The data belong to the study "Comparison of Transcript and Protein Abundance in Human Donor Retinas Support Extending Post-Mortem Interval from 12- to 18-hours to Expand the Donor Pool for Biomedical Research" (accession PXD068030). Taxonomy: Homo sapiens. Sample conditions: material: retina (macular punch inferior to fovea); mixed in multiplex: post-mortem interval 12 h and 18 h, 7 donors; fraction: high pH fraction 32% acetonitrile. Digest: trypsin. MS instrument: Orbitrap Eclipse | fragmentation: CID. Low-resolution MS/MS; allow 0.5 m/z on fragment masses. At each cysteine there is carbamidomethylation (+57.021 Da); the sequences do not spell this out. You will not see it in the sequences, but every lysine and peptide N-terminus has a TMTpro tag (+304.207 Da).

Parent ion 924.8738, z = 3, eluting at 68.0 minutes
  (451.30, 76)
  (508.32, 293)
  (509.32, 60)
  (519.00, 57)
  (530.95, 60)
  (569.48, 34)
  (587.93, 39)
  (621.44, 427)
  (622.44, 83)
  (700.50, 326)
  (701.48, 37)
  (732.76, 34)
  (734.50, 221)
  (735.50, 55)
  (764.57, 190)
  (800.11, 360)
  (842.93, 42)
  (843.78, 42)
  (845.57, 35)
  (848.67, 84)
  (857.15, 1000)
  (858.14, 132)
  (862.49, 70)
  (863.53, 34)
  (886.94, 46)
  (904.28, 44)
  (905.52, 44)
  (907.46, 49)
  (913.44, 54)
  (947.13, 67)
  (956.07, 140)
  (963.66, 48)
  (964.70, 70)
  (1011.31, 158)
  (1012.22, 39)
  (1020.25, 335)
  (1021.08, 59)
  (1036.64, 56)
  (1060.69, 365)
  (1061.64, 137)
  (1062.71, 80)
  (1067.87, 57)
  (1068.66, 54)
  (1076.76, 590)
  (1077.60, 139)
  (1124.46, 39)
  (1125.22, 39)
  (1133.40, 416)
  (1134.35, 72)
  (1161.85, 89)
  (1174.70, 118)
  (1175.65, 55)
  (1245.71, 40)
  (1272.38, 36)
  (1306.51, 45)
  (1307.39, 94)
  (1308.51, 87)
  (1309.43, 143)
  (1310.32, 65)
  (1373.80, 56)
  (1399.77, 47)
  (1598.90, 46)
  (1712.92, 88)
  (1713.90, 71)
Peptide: KEAVTFDQANPTQILGK
Probability correct: 0.99
PTMs: only the fixed ones
Monoisotopic mass: 2771.6003 Da
Share of listed intensity explained: 80%
From protein: Phospholipase A-2-activating protein (PLAA, Q9Y263)
Taxon: Homo sapiens
Order taken from the database: K1-V4, F6-D7
Ion assignments: {"451.30": "y1", "508.32": "y2", "621.44": "y3", "734.50": "y4", "862.49": "y5", "963.66": "y6", "1060.69": "y7", "530.95": "y7^2", "1174.70": "y8", "587.93": "y8^2", "1245.71": "y9", "1373.80": "y10", "1036.64": "b4", "519.00": "b4^2", "569.48": "b5^2", "1399.77": "b7", "700.50": "b7^2", "764.57": "b8^2", "1598.90": "b9", "800.11": "b9^2", "1712.92": "b10", "857.15": "b10^2", "905.52": "b11^2", "956.07": "b12^2", "1020.25": "b13^2", "1076.76": "b14^2", "1133.40": "b15^2", "1161.85": "b16^2", "845.57": "y5-NH3", "947.13": "b12-H2O^2", "1011.31": "b13-H2O^2", "848.67": "b10-NH3^2 or b2-H2O", "509.32": "y2 13C", "622.44": "y3 13C", "735.50": "y4 13C", "863.53": "y5 13C", "1061.64": "y7 13C", "1175.65": "y8 13C", "1713.90": "b10 13C"}